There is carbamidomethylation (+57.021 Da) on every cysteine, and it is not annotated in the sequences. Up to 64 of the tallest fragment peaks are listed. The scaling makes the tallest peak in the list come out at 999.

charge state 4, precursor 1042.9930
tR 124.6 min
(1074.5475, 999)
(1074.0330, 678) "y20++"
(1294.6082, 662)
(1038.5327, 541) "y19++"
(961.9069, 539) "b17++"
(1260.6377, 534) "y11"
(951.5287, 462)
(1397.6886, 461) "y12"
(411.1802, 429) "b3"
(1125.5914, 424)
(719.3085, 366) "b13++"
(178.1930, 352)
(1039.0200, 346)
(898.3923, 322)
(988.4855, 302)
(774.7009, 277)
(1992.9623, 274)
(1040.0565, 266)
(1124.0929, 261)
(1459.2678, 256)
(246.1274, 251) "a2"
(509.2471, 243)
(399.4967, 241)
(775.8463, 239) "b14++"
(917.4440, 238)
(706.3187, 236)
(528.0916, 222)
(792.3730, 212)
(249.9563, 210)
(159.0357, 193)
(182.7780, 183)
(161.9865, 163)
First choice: CIHSGTDETHLADLEDQVATAAAQVHHAELQISDIESR with an M+1 precursor
Confidence: very weak
Lower-ranked matches: CIHSGTDETHLADLEDQVATAAAQ[+0.9840]VHHAELQISDIESR, very weak
Deamidation and a 13C precursor both add about 1 Da.

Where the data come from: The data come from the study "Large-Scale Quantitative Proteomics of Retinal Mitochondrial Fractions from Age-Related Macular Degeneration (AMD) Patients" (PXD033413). Species sampled: Homo sapiens. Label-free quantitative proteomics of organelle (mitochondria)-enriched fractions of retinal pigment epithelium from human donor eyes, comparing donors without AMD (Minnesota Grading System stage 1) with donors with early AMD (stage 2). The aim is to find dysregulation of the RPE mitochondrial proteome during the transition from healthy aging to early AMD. Experimental condition: material: retinal pigment epithelium, organelle-enriched fraction; clinical group: early AMD (Minnesota Grading System stage 2). Protease used: trypsin. Instrument = Orbitrap Fusion Lumos.